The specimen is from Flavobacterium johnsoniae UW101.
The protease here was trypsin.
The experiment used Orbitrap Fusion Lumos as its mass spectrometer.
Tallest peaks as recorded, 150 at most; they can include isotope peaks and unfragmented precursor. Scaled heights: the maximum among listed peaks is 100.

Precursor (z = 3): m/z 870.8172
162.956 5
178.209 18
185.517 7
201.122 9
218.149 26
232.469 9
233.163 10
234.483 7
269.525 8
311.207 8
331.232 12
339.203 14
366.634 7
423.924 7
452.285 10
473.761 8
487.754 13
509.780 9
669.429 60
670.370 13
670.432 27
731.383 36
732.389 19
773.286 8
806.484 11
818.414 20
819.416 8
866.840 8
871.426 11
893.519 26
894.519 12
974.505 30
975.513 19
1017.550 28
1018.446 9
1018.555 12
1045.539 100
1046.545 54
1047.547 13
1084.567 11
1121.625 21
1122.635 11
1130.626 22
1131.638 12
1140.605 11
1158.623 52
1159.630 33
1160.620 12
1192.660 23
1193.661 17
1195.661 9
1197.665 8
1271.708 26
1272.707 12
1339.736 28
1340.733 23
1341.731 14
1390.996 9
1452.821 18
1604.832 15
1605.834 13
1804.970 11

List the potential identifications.
  FRQIADSVGAILFADISHPAGLIAK (high, 99%)

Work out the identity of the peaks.
201.122 y2-NH3+, 218.149 y2+, 331.232 y3+, 339.203 internal-PAGL, 452.285 internal-PAGLI, 487.754 b9++, 669.429 y7+, 670.370 y13++, 670.432 y7+ isotope, 731.383 b6+, 732.389 b6+ isotope, 806.484 y8+, 818.414 b7+, 819.416 b7+ isotope, 893.519 y9+, 894.519 y9+ isotope, 974.505 b9+, 975.513 b9+ isotope, 1017.550 a10+, 1018.555 a10+ isotope, 1045.539 b10+, 1046.545 b10+ isotope, 1047.547 b10+ 2nd isotope, 1121.625 y11+, 1122.635 y11+ isotope, 1130.626 a11+, 1131.638 a11+ isotope, 1140.605 b22++, 1158.623 b11+, 1159.630 b11+ isotope, 1192.660 y12+, 1193.661 y12+ isotope, 1271.708 b12+, 1272.707 b12+ isotope, 1339.736 y13+, 1340.733 y13+ isotope, 1341.731 y13+ 2nd isotope, 1452.821 y14+, 1604.832 b15+, 1605.834 b15+ isotope, 1804.970 b17+

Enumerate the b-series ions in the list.
b6, b7, b9, b10, b11, b12, b15, b17 and b22.

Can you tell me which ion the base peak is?
It is b10+ at m/z 1045.539: the first 10 residues (FRQIADSVGA), charge 1+.